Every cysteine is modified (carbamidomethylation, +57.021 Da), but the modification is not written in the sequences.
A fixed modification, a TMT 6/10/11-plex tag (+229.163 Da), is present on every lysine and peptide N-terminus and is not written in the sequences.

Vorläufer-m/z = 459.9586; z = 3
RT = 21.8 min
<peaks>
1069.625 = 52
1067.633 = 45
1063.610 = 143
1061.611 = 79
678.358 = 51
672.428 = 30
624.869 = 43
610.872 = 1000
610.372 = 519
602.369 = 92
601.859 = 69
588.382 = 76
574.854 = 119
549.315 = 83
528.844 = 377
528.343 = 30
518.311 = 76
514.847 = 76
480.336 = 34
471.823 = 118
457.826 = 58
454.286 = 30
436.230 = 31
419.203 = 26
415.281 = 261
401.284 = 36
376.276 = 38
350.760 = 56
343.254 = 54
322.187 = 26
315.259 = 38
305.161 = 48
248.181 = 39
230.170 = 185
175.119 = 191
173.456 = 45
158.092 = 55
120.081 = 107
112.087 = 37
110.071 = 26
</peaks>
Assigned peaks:
mz,ion
175.12,y1 +R
322.19,y2 +F
436.23,y3 +N
549.32,y4 +I
678.36,y5 +E
518.31,y6^2+ +K
343.25,b1 +L
350.76,b2^2+ +K
415.28,b3^2+ +E
471.82,b4^2+ +I
528.84,b5^2+ +N
158.09,y1-NH3
305.16,y2-NH3
419.20,y3-NH3
315.26,a1
454.29,parent-NH3^3+
112.09,immonium R-NH3
120.08,immonium F
230.17,intact tag
Possible sequences:
- LKEINFR 99%
Modified residues: only the fixed ones
Chemical formula: C58[13C]8H110N14[15N]2O15
Cleavages seen: 6 of 6
Organism: Homo sapiens
Precursor neutral mass: 1376.854 Da

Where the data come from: The sample was prepared from Homo sapiens. The sample: material: sperm from semen; clinical group: normal. Enzyme used for proteolysis: trypsin. Instrument: Orbitrap Fusion; fragmentation: HCD.